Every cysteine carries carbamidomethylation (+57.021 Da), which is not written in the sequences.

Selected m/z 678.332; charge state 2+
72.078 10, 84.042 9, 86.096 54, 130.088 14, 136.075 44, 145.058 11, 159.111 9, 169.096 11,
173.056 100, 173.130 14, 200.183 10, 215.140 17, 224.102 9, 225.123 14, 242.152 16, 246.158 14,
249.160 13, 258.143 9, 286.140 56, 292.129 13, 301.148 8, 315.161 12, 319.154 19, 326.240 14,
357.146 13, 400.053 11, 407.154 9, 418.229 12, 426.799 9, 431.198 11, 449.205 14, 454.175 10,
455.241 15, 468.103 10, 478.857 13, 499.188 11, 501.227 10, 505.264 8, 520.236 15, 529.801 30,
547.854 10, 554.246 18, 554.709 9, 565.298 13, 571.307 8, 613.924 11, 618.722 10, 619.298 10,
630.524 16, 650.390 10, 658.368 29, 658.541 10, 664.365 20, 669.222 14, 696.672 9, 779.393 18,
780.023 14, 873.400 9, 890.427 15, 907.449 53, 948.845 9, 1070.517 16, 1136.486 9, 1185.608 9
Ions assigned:
  418.229 y4
  565.298 y5 +F
  664.365 y6 +V
  779.393 y7 +D
  907.449 y8 +Q
  1070.517 y9 +Y
  173.056 b1 +(carb)-E
  286.140 b2 +L
  449.205 b3 +Y
  130.088 y1-NH3
  301.148 y3-H2O
  890.427 y8-NH3
  258.143 a2
  292.129 internal-YQ
  407.154 internal-YQD
  520.236 internal-LYQD
  86.096 imm L/I
  136.075 imm Y
Peptide: (carb)-ELYQDVFVGDK [fairly confident, 90%]
Modifications: carbamylation on the N-terminus; Calculated monoisotopic mass: 1354.6405 Da; Backbone bonds with an ion: 7 of 10; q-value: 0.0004; Taxon: Haloferax mediterranei; Neutral mass: 1354.649 Da

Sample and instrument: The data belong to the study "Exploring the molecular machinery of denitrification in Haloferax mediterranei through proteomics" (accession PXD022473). Origin (species): Haloferax mediterranei ATCC 33500. The sample: strain: R-4 (ATCC 33500); material: membrane fraction (detergent micelles); genotype: wild type; treatment: anaerobic with 50 mM nitrate (denitrifying); time: 6 days anaerobic incubation; medium: 20% salt water with 0.5% yeast extract; extract: Triton X-100 solubilised membrane proteins; method: reversed-phase peptide LC, positive ESI QTOF, Auto MS/MS. The peptides come from proteins digested with trypsin. Which fragmentation method? CID.